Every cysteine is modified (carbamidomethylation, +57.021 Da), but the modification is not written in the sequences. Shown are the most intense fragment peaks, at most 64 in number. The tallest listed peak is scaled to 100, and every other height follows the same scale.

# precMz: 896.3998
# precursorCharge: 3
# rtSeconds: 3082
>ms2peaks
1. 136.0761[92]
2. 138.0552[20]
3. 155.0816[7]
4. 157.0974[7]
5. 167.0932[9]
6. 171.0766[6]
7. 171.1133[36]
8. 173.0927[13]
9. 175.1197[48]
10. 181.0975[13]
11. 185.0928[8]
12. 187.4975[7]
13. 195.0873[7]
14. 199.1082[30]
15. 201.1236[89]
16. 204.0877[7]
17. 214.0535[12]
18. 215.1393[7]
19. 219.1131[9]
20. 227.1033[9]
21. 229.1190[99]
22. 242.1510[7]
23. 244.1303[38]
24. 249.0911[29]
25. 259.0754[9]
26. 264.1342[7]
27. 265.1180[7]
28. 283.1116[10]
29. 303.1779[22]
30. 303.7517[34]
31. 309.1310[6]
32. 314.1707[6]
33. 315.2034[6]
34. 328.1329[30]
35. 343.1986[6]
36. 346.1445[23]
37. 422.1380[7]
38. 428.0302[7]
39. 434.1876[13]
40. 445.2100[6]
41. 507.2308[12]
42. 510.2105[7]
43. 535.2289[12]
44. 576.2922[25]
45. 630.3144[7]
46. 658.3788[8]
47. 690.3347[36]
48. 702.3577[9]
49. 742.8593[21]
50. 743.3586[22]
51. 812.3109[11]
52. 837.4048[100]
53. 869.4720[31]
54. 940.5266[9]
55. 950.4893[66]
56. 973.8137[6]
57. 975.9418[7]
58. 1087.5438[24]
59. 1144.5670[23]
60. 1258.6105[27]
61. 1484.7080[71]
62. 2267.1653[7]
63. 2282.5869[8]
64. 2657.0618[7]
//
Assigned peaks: 175.12 y1+ | 303.18 y2+ | 576.29 y4+ | 690.33 y5+ | 837.40 y6+ | 950.49 y7+ | 1087.54 y8+ | 1144.57 y9+ | 1258.61 y10+ | 1484.71 y12+ | 742.86 y12++ | 975.94 y16++ | 229.12 b2+ | 201.12 a2+ | 167.09 int(GH-CO) | 171.11 int(PT-CO) | 181.10 int(PT-H2O) | 195.09 int(GH) | 199.11 int(PT) | 227.10 int(PE) | 242.15 int(IQ) | 249.09 int(TM[Oxidation]) | 309.13 int(NGH) | 328.13 int(PTM[Oxidation]-H2O) | 346.14 int(PTM[Oxidation]) | 535.23 int(PENGH) | 136.08 imm Y | 743.36 y12++ iso1
Candidate: VEYPTM[Oxidation]YSTDPENGHLFNCIQR [99%]
Monoisotopic mass: 2686.1792 Da | Precursor error: -0.6 ppm | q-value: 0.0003 | From protein: Glutathione S-transferase 3, mitochondrial (MGST3, F6Z037) | Protein positions: 80-101 | Measured neutral mass: 2686.178 Da | Order taken from the database: V1-E2, Y3-M6, Y7-D10, P11-E12, C19-I20

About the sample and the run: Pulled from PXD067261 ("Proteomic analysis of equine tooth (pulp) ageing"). Taxonomy: Equus caballus. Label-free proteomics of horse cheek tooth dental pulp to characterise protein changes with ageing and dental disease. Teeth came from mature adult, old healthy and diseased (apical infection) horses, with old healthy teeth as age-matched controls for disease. Sample details: material: dental pulp of cheek tooth; extract: guanidine hydrochloride extract. Proteolysis was carried out with trypsin. Analysis was carried out on Q Exactive HF.